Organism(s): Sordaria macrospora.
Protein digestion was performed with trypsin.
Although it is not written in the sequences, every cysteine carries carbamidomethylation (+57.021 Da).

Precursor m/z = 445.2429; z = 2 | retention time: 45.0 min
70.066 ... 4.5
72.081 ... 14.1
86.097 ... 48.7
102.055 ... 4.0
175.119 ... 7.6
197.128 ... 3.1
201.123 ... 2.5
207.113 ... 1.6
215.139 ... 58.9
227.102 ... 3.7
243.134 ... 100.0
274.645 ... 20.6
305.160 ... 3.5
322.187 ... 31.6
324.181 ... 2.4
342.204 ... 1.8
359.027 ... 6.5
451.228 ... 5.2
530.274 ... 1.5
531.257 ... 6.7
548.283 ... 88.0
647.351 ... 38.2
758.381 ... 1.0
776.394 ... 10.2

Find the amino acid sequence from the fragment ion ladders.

Precursor m/z = 445.2429, charge = 2+, neutral mass = 888.471 Da.

y series, C-terminal residue first, counted from water plus a proton (19.018):
y1 175.119: +156.101 = R
y2 322.187: +147.068 = F
y3 451.228: +129.041 = E
y4 548.283: +97.055 = P
y5 647.351: +99.068 = V
y6 776.394: +129.043 = E
From the end of the y ladder to the whole peptide (MH+): 113.08 = L/I

We read the b series from the N-terminus, starting from a proton (1.007):
b2 243.134: +242.127 = perhaps E + L/I, or K + N (order unknown)
b3 342.204: +99.070 = V

The peptide LEVPEFR is the match, with a theoretical mass of 888.471 Da. The masses do not tell L from I, so that choice is not read from the ladders.

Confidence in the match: 0.99
Ion assignments:
  175.119 y1
  322.187 y2
  451.228 y3
  548.283 y4
  274.645 y4^2
  647.351 y5
  324.181 y5^2
  776.394 y6
  243.134 b2
  342.204 b3
  305.160 y2-NH3
  530.274 y4-H2O
  531.257 y4-NH3
  758.381 y6-H2O
  215.139 a2
  197.128 internal-VP
  227.102 internal-PE
  70.066 imm. P
  72.081 imm. V
  86.097 imm. L/I
  102.055 imm. E